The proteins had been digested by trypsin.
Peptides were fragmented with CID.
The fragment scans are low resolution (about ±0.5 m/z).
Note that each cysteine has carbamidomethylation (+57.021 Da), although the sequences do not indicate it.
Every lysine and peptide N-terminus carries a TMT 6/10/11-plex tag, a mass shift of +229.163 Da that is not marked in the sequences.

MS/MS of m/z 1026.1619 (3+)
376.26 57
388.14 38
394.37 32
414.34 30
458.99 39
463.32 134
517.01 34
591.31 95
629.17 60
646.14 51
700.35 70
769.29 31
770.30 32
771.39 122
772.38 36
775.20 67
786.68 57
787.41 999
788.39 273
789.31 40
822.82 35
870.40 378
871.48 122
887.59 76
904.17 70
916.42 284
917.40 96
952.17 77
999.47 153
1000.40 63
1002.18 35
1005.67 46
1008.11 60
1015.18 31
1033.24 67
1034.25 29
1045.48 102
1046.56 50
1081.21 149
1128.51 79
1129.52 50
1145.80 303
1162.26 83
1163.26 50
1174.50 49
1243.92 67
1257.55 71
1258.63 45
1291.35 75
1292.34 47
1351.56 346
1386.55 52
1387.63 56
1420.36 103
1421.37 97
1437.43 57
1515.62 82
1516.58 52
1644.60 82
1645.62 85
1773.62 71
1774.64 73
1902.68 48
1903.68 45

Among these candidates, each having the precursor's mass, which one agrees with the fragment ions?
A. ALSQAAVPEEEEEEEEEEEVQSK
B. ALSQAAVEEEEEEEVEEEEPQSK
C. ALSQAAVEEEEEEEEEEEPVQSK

The answer is C.

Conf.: almost certain
Fragment matches:
ion	m/z
y5	787.41
b7	870.40
b22(2+)	1351.56
b18(2+)	1145.80
y6	916.42
y5+i	788.39
b8	999.47
b17(2+)	1081.21
y2	463.32
b7+i	871.48
b6	771.39
y7	1045.48
y6+i	917.40
y3	591.31
b13+i	1645.62
b12	1515.62
b13	1644.60
b9	1128.51
b14+i	1774.64
b14	1773.62
b10	1257.55
b5	700.35
b8+i	1000.40
y1	376.26
b11+i	1387.63
b11	1386.55
b12+i	1516.58
y7+i	1046.56
b9+i	1129.52
y8	1174.50
b15	1902.68
b10+i	1258.63
b15+i	1903.68
b13(2+)	822.82
y5(2+)	394.37
y5-NH3	770.30
y5-H2O	769.29
b2	414.34